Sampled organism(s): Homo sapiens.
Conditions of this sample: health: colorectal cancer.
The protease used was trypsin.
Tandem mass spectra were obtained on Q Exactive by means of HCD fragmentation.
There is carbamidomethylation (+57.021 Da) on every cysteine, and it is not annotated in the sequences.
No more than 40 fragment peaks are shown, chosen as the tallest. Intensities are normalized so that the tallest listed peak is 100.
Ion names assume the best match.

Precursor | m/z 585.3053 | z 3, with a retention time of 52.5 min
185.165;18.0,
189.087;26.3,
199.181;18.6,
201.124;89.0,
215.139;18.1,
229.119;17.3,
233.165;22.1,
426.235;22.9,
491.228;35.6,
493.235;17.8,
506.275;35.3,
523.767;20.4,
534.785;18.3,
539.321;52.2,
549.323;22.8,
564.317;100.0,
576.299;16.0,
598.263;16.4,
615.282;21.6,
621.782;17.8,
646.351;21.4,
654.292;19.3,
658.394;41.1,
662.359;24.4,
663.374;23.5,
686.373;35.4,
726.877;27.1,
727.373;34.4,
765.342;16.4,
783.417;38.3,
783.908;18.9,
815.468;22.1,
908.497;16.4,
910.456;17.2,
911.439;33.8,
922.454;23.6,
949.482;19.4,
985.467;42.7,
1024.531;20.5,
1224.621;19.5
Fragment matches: 783.417 -> y13 2+, 491.228 -> y4, 727.373 -> y12 2+ 13C, 911.439 -> y7, 726.877 -> y12 2+, 189.087 -> b2, 662.359 -> y11 2+, 1224.621 -> y10, 654.292 -> y5
Putative peptide: TSLEVSLLEKYPCSK 99%
PTMs: only the fixed ones
Molecular formula: C77H128N18O26S
Theoretical neutral mass: 1752.8968 Da
Matched intensity: 23%
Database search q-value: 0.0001
Taxon: Homo sapiens
Precursor neutral mass: 1752.894 Da